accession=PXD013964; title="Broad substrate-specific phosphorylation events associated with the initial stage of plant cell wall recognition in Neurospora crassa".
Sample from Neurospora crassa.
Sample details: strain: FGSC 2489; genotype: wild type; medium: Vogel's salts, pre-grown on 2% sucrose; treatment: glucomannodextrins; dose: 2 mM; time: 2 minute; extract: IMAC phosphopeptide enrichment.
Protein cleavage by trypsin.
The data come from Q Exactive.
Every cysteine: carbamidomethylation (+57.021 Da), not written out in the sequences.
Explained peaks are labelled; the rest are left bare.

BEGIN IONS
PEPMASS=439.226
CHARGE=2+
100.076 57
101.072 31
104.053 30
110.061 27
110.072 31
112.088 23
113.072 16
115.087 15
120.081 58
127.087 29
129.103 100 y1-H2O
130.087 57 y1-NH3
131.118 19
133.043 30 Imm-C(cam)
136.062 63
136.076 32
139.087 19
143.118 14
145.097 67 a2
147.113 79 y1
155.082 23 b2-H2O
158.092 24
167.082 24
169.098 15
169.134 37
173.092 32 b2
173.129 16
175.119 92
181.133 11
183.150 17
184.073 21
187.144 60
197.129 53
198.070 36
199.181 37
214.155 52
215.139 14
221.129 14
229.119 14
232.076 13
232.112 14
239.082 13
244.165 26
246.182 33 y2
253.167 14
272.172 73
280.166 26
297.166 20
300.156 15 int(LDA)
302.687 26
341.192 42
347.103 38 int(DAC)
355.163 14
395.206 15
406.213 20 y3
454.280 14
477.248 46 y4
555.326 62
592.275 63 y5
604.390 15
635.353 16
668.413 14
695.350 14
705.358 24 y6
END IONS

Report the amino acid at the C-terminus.
Lysine, K.

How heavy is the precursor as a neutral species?
876.437 Da, found by subtracting 1.00728 from the m/z and multiplying the difference by 2.

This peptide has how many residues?
8 residues.

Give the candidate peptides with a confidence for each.
#1 ATLDACVK (prob. 0.99)

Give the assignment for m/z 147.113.
The identity of the m/z 147.113 peak is y1: the last residue (K), charge 1+.

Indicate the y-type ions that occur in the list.
y1, y2, y3, y4, y5 and y6.

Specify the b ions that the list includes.
b2.

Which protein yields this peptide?
Phosphoglycerate kinase (pgk-1, P38667), residues 354 to 361.